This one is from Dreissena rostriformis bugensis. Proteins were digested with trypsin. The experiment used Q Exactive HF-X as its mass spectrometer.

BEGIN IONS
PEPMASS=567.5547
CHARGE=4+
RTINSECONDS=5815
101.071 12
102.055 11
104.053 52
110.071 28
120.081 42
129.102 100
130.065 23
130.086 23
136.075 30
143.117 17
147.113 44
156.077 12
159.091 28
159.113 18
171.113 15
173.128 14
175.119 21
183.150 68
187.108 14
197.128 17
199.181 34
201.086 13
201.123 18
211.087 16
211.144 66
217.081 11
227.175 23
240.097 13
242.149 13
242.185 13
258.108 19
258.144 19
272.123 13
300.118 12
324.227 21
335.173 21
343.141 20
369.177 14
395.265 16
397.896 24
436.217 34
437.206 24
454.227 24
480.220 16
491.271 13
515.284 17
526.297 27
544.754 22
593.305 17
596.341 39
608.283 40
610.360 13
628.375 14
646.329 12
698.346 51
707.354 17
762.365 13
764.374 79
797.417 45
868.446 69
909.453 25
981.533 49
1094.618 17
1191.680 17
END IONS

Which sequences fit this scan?
IKEGSIMDTTPLIAVGDHIEK
Confidence: 99%
Alternative assignments: n/a

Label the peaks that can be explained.
129.102 -> y_1-H2O, 868.446 -> y_8, 104.053 -> imm(M), 698.346 -> y_6, 981.533 -> y_9, 797.417 -> y_7, 147.113 -> y_1, 596.341 -> y_11++, 110.071 -> imm(H), 526.297 -> y_4, 397.896 -> y_11+++, 130.086 -> y_1-NH3, 324.227 -> PLI internal, 258.144 -> b_5++, 1094.618 -> y_10, 1191.680 -> y_11, 515.284 -> b_5, 395.265 -> PLIA internal, 628.375 -> b_6, 242.185 -> b_2, 272.123 -> VGD internal, 491.271 -> y_9++, 610.360 -> b_6-H2O, 102.055 -> imm(E)

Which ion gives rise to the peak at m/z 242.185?
The peak at m/z 242.185 belongs to b_2, i.e. the first 2 residues (IK), charge 1+.

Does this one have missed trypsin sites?
1; cleavage was missed after K2.